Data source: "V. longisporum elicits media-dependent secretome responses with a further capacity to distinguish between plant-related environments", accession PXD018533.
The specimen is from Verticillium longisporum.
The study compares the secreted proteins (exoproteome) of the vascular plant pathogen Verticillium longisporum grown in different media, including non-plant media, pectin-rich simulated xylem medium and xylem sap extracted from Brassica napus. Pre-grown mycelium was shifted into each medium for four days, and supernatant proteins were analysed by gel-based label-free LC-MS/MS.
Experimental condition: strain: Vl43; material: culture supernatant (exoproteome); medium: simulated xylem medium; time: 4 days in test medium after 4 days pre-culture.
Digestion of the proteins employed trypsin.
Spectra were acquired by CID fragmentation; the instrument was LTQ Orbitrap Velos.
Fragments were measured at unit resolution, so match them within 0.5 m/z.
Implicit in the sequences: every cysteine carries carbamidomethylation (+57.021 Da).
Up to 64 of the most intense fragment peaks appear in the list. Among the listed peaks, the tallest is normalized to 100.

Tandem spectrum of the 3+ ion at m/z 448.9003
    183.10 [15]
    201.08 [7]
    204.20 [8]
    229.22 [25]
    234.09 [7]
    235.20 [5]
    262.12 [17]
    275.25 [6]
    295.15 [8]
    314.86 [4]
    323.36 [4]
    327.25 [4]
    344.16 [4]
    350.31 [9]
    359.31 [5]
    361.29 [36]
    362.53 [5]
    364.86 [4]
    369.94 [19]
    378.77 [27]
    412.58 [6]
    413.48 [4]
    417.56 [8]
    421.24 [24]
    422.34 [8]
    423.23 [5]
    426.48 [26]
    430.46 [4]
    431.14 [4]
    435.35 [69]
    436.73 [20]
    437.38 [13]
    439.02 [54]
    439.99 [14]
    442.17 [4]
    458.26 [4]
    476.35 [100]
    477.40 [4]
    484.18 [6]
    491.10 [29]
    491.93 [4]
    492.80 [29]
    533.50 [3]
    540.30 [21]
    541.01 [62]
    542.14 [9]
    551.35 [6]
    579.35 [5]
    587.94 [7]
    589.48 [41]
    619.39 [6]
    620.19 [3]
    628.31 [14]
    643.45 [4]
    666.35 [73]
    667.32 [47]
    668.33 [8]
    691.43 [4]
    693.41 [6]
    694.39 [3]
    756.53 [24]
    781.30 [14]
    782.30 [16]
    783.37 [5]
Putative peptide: GLRN[Deamidated]GEQLDVSR
Confidence in the match: high
Close rivals: none close
Modifications: deamidation on N4
Molecular formula: C54H93N19O21
Calculated monoisotopic mass: 1343.6793 Da
Mass error: -0.2 ppm
Share of listed intensity explained: 42%
Cleavages seen: 7 of 11
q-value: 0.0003
Assigned peaks:
- y2, 262.12
- b6^2, 314.86
- b3, 327.25
- y6-18^2, 350.31
- y6^2, 359.31
- y3, 361.29
- b7-18^2, 369.94
- b7^2, 378.77
- b8-18^2, 426.48
- b8^2, 435.35
- y4-18, 458.26
- y4, 476.35
- y4 13C, 477.40
- b9^2, 492.80
- y10^2, 587.94
- y5, 589.48
- b6, 628.31
- b7, 756.53